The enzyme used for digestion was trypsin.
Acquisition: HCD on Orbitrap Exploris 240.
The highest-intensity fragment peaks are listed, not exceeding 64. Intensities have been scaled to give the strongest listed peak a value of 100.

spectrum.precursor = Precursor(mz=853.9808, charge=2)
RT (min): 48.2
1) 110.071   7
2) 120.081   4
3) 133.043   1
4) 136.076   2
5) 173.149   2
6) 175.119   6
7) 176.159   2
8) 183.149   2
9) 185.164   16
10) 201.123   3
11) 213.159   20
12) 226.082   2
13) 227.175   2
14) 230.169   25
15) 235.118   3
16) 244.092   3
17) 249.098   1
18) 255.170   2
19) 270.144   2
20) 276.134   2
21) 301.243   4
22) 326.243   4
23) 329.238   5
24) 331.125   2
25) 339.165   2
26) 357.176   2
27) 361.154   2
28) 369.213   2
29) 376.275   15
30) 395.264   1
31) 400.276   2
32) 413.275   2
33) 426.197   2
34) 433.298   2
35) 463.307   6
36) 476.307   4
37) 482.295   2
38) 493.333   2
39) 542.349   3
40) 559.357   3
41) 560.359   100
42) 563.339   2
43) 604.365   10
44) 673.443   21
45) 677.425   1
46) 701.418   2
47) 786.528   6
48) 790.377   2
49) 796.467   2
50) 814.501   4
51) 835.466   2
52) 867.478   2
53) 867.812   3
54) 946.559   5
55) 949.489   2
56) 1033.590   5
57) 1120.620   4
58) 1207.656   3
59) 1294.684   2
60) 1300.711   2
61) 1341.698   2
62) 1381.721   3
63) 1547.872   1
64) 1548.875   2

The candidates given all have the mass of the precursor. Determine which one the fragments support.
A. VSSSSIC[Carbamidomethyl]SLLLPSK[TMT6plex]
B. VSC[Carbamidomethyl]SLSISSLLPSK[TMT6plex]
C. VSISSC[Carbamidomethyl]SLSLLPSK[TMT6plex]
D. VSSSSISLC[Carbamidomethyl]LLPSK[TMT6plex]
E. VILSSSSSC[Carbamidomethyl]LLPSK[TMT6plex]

Answer: E
Count the b and y ions that match: 5 for A, 5 for B, 5 for C, 6 for D and 14 for E.

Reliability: high, 99%
Fragment assignments: 376.275 -> y1; 463.307 -> y2; 560.359 -> y3; 673.443 -> y4; 786.528 -> y5; 946.559 -> y6; 1033.590 -> y7; 1120.620 -> y8; 1207.656 -> y9; 1294.684 -> y10; 1381.721 -> y11; 213.159 -> b2; 326.243 -> b3; 413.275 -> b4; 542.349 -> y3-H2O; 395.264 -> b4-H2O; 482.295 -> b5-H2O; 185.164 -> a2; 201.123 -> internal LS; 227.175 -> internal IL; 361.154 -> internal SC[Carbamidomethyl]L; 133.043 -> C(cam) immonium; 230.169 -> whole tag